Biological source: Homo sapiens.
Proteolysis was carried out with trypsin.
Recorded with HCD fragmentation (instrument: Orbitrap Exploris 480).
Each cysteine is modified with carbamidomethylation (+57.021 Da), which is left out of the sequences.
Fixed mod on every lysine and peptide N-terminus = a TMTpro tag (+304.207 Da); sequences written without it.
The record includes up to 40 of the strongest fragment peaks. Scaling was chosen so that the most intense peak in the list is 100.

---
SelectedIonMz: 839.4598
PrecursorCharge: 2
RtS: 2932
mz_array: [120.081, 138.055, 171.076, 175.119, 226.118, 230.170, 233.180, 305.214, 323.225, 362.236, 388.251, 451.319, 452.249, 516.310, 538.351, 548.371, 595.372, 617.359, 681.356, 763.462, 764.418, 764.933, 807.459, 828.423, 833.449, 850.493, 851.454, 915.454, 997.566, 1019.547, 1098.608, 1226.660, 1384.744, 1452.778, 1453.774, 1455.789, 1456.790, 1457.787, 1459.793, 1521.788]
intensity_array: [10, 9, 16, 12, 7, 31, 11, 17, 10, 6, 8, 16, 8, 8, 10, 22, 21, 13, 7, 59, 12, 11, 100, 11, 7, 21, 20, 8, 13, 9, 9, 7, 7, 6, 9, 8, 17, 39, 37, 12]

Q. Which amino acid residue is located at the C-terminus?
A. The residue is lysine (K).

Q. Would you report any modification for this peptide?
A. Yes, the following: oxidation on M1.

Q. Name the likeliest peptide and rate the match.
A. M(ox)QTFSPAGSK
Confidence: confident

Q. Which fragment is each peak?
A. 120.081 [imm. F] | 226.118 [internal-PAG] | 305.214 [cleaved tag] | 451.319 [y1] | 452.249 [b1] | 516.310 [b2-CH4SO] | 538.351 [y2] | 595.372 [y3] | 617.359 [b3-CH4SO] | 681.356 [b3] | 763.462 [y5] | 807.459 [precursor-CH4SO 2+] | 828.423 [b4] | 850.493 [y6] | 851.454 [b5-CH4SO] | 915.454 [b5] | 997.566 [y7] | 1019.547 [b7-CH4SO] | 1098.608 [y8] | 1226.660 [y9]